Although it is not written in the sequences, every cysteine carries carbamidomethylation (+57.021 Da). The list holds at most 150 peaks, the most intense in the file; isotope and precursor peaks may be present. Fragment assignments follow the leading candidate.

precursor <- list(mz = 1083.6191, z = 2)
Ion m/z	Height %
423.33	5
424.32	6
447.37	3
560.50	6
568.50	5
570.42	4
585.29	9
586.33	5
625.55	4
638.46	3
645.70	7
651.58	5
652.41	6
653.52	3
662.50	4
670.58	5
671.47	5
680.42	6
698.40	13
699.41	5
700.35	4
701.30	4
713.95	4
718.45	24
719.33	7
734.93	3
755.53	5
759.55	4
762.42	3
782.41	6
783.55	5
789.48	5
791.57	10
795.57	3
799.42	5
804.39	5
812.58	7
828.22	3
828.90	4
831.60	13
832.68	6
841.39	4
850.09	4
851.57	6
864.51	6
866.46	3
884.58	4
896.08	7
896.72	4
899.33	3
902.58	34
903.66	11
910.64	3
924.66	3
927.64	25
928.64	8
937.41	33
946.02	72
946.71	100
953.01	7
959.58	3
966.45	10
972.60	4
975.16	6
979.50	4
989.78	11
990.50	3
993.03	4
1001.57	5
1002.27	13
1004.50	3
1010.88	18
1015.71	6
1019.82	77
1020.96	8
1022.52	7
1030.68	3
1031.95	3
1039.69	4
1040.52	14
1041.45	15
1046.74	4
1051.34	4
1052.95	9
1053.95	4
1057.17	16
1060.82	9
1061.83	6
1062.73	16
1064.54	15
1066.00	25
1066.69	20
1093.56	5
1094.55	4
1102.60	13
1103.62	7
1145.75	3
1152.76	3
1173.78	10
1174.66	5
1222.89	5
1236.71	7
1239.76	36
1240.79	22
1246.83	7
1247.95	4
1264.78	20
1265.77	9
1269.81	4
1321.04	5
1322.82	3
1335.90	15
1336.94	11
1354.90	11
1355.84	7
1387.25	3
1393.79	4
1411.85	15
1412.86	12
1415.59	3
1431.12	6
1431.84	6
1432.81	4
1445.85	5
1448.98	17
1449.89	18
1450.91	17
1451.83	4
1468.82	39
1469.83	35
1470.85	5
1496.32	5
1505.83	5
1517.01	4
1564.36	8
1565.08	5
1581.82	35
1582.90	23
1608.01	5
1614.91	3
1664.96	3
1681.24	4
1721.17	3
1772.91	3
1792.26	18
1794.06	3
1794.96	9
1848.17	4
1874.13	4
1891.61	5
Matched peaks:
ion	m/z
y(5)	447.37
y(6)	560.50
y(8)	718.45
y(9)	831.60
y(10)	902.58
y(11)	1015.71
y(12)	1102.60
y(13)	1239.76
y(14)	1354.90
y(15)	1411.85
y(16)	1468.82
y(17)	1581.82
y(17)^2	791.57
y(19)	1794.06
y(20)^2	946.02
y(21)^2	1019.82
b(5)	585.29
b(6)	698.40
b(7)	755.53
b(8)	812.58
b(9)	927.64
b(10)	1064.54
b(12)	1264.78
b(13)	1335.90
b(14)	1448.98
b(15)	1505.83
b(19)	1848.17
y(10)-18	884.58
y(15)-18	1393.79
y(20)-17	1874.13
b(6)-18	680.42
b(8)-17	795.57
b(9)-17	910.64
b(12)-18	1246.83
b(14)-17	1431.84
a(6)	670.58
a(12)	1236.71
b(21)^2 or y(21)-18^2	1010.88
b(6) 13C	699.41
y(8) 13C	719.33
y(9) 13C	832.68
y(10) 13C	903.66
b(9) 13C	928.64
y(12) 13C	1103.62
y(13) 13C	1240.79
b(12)-18 13C	1247.95
b(12) 13C	1265.77
b(13) 13C	1336.94
y(14) 13C	1355.84
y(15) 13C	1412.86
b(14)-17 13C	1432.81
b(14) 13C	1449.89
y(16) 13C	1469.83
y(17) 13C	1582.90
Ranking:
1) KFPLVLGGDHSIAIGTLAGTAK (99%)
Backbone bonds with an ion: 17 of 21 | From protein: Arginase (rocF, P39138) | Precursor neutral mass: 2165.224 Da | Order not fixed by the main ion series: L4-V5, A18-G19, T20-K22

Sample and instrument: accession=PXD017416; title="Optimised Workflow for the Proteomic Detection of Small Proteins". The sample comes from Bacillus subtilis subsp. subtilis str. 168. Sample conditions: strain: 168 trp+; material: cells; extract: Lys-C digest; method: LTQ Orbitrap Elite, CID. Fragmentation method: CID. The fragment scans are low resolution (about ±0.5 m/z).